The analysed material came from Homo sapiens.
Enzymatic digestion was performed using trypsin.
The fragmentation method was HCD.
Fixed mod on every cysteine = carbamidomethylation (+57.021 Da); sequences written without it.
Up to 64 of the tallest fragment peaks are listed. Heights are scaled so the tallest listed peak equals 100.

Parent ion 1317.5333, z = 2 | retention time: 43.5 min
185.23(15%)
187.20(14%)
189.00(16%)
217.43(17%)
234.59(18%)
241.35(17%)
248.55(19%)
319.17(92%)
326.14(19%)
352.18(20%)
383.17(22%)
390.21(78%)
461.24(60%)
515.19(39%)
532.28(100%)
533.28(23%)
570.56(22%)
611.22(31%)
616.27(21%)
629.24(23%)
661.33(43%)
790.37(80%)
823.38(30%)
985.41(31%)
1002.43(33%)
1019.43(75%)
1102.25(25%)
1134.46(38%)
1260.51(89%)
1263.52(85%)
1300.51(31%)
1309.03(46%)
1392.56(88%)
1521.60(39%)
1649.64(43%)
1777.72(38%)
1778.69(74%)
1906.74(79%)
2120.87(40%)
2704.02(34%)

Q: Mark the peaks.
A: 319.17 [y3], 326.14 [b5], 383.17 [b6], 390.21 [y4], 461.24 [y5], 515.19 [PGGGMD internal], 532.28 [y6], 611.22 [b8-H2O], 629.24 [b8], 661.33 [y7], 790.37 [y8], 985.41 [b11], 1002.43 [y10-NH3], 1019.43 [y10], 1134.46 [y11], 1260.51 [y24++], 1263.52 [y12], 1309.03 [p-NH3++], 1392.56 [y13], 1521.60 [y14], 1649.64 [y15], 1777.72 [y16], 1906.74 [y17], 2120.87 [y19]

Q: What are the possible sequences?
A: GGPGGGMDVEQQEEEDNDEEAAAGSR, firm

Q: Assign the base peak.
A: The peak at m/z 532.28 belongs to y6, i.e. the last 6 residues (AAAGSR), charge 1+.

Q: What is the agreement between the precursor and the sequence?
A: The calculated m/z equals 1317.5283; accordingly, the error equals +3.8 ppm.